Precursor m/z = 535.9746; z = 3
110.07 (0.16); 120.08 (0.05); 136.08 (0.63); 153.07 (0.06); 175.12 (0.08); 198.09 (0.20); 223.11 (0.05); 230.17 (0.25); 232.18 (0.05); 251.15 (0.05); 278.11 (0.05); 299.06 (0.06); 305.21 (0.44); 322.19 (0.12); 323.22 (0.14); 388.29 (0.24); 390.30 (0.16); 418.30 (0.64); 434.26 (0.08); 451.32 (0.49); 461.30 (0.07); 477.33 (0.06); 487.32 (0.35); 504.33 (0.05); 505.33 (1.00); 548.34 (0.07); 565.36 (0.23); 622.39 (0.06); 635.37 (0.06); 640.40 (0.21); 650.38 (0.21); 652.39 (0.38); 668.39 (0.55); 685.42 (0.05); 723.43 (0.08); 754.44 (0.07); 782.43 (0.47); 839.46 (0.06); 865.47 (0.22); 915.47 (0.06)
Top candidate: [+304.2071]-LSYNTASNK[+304.2071]
How sure: near certain, 99%
Lower-ranked matches: none
Modifications: a TMTpro tag on the N-terminus and a TMTpro tag on K9 | Molecular formula: C58[13C]14H118N14[15N]4O22 | Cleavages seen: 8 of 8 | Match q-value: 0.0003 | Organism: Mus musculus | Residues whose order the peaks leave open: none
What each peak is:
| m/z | ion |
|---|---|
| 451.32 | y1 |
| 565.36 | y2 |
| 652.39 | y3 |
| 723.43 | y4 |
| 418.30 | b1 |
| 505.33 | b2 |
| 668.39 | b3 |
| 782.43 | b4 |
| 548.34 | y2-17 |
| 635.37 | y3-17 |
| 487.32 | b2-18 |
| 650.38 | b3-18 |
| 865.47 | b5-18 |
| 390.30 | a1 |
| 477.33 | a2 |
| 640.40 | a3 |
| 754.44 | a4 |
| 278.11 | int YN |
| 136.08 | immonium Y |
| 305.21 | tag ion |

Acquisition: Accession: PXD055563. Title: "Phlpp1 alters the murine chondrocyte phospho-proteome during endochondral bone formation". The sample derives from Mus musculus. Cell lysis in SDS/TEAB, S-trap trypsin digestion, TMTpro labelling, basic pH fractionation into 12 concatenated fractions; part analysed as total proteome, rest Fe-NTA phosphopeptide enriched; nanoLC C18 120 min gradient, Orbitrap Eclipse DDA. The sample: material: chondrocytes; extract: total protein (unenriched); fraction: 01. Proteolysis was carried out with trypsin.